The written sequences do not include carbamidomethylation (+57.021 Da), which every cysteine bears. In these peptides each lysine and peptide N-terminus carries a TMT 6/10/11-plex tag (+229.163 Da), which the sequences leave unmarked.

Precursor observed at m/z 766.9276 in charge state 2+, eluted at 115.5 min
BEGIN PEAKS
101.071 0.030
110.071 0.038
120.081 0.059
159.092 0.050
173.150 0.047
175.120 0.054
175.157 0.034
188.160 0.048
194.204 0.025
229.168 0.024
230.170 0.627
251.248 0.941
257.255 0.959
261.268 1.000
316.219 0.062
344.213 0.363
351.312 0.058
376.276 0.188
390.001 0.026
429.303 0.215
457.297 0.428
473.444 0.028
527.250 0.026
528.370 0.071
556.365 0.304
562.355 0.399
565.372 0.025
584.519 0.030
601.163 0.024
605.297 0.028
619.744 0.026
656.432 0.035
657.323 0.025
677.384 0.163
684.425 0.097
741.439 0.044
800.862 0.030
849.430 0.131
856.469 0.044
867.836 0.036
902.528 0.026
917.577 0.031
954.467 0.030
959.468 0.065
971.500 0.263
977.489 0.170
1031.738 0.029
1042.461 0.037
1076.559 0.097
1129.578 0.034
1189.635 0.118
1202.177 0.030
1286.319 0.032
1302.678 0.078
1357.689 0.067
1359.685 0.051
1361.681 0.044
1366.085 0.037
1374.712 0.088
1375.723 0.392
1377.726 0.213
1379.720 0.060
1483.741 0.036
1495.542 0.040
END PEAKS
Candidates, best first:
1. NLVQGDDWK 0.99
Mods: only the fixed ones | Chemical formula: C63[13C]8H111N15[15N]2O20 | Monoisotopic mass: 1531.8400 Da | Precursor mass error: +0.4 ppm | Share of listed intensity explained: 44% | Backbone bonds with an ion: 8 of 8 | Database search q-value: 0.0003 | Neutral mass: 1531.841 Da | Order not shown by the fragments: none
What each peak is: y1 +K 376.276 | y2 +W 562.355 | y3 +D 677.384 | y5 +GD 849.430 | y6 +Q 977.489 | y7 +V 1076.559 | y8 +L 1189.635 | b1 +N 344.213 | b2 +L 457.297 | b3 +V 556.365 | b4 +Q 684.425 | b5 +G 741.439 | b6 +D 856.469 | b7 +D 971.500 | b7-NH3 954.467 | a1 316.219 | a2 429.303 | a3 528.370 | a4 656.432 | immonium Q 101.071 | immonium W 159.092 | cleaved tag 230.170

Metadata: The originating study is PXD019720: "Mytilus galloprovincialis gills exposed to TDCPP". The sample under study is from Mytilus galloprovincialis. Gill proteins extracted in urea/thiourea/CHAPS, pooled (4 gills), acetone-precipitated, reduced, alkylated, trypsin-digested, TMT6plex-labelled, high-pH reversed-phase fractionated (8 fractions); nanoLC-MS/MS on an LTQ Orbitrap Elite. Conditions of this sample: run type: fraction series; material: gills; mixed conditions: control, solvent control (acetone) and TDCPP 10 µg/L at 7 and 28 days; extract: high pH reversed-phase peptide fraction; fraction: fraction 4. Proteins were subjected to digestion with trypsin. The measurements were made on LTQ Orbitrap Elite.